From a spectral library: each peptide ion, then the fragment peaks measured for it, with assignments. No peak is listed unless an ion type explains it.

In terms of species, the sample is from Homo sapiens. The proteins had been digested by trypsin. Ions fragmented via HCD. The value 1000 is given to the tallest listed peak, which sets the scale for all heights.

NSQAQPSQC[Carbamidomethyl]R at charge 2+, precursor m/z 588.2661
101.071,165 immonium Q
174.087,65 a2+
175.119,208 y1+
200.102,51 QA internal
202.081,69 b2+
216.098,70 SQ internal
312.129,84 b3-H2O+
313.115,81 b3-NH3+
328.161,24 QAQ internal
330.141,173 b3+
335.147,50 y2+
379.173,25 y6-H2O++
383.166,44 b4-H2O+
384.152,58 b4-NH3+
401.178,129 b4+
478.721,46 y8-H2O++
512.212,25 b5-NH3+
647.293,1000 y5+
758.325,83 y6-NH3+
775.352,207 y6+
846.390,282 y7+
Chance of being right: 0.99

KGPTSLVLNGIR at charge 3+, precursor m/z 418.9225
158.092,50 y1-NH3+
171.113,34 GI internal
172.071,35 NG internal
173.128,39 SL-CO internal
175.119,213 y1+
201.124,40 SL internal
228.134,41 LN internal
271.175,30 y2-NH3+
285.156,62 LNG internal
288.203,41 y2+
328.198,47 y3-NH3+
345.224,294 y3+
366.214,35 b4-H2O+
399.226,57 PTSL internal
442.240,268 y4-NH3+
453.246,117 b5-H2O+
459.267,1000 y4+
471.255,163 b5+
555.325,187 y5-NH3+
556.341,117 a6+
566.330,170 b6-H2O+
572.351,907 y5+
584.340,597 b6+
654.393,29 y6-NH3+
655.411,77 a7+
665.397,66 b7-H2O+
671.418,174 y6+
683.409,532 b7+
796.493,39 b8+
Chance of being right: 0.99